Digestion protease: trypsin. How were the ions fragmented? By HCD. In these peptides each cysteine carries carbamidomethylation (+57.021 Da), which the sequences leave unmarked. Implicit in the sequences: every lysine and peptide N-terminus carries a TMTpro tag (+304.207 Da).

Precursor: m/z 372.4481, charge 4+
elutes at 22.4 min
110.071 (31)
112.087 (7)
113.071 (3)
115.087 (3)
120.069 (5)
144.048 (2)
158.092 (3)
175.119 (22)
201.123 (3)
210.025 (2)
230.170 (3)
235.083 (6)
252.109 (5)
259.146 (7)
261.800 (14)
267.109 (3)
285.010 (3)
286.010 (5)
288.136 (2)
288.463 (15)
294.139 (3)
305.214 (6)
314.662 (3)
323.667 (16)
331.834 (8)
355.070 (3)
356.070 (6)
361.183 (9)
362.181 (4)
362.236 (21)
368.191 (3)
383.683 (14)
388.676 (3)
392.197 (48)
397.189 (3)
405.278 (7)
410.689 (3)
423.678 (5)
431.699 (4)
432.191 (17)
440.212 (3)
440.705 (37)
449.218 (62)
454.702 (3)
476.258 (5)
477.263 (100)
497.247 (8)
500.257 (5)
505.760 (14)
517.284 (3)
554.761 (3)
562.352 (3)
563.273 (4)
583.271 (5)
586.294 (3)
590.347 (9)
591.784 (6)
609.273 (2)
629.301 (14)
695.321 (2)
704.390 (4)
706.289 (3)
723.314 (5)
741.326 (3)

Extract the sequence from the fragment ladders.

For the precursor at m/z 372.4481 in charge state 4+, the neutral mass is 1485.763 Da.

From the C-terminus, the y series, with water plus one proton (19.018) as its origin:
y1 175.119: +156.101 = R
y? 361.183: +186.064 = a mass that would fit W, or A + D, or E + G
y? 517.284: +156.101 = R
Between the last y ion and the whole peptide (MH+): 969.49 = an unassigned stretch

The b ions, taken from the N-terminus, build up from a proton (1.007):
b1 362.236: +361.229 = G with the terminal +304.21
b2 477.263: +115.027 = D
b3 590.347: +113.084 = L/I
b4 704.390: +114.043 = N

From b 704.390, y 517.284 and the neutral mass: 266.10 = a mass that would fit E + H

These singly charged ions give only part of the sequence: GDLN[266.10]R[186.064]R. I and L are not distinguished.

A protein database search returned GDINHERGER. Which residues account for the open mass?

Gap 266.10 -> HE (266.102)
Gap 186.064 -> GE (186.064)
Total: 1485.761 Da calculated, 1485.763 Da from the precursor.

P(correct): 0.99
Fragment assignments:
477.263 → b2
449.218 → y7^2
392.197 → y6^2
440.705 → y7-NH3^2
110.071 → immonium H
175.119 → y1
362.236 → b1
323.667 → y5^2
261.800 → y6^3
629.301 → y5-NH3
383.683 → y6-NH3^2
505.760 → y8^2
361.183 → y3
590.347 → b3
497.247 → y8-NH3^2
259.146 → y4^2
112.087 → immonium R-NH3
305.214 → whole tag
500.257 → y4-NH3
252.109 → internal NH
563.273 → y9^2
704.390 → b4
554.761 → y9-NH3^2
562.352 → a3
314.662 → y5-H2O^2
368.191 → precursor-NH3^4
440.212 → y7-H2O^2
517.284 → y4
267.109 → internal HE
158.092 → y1-NH3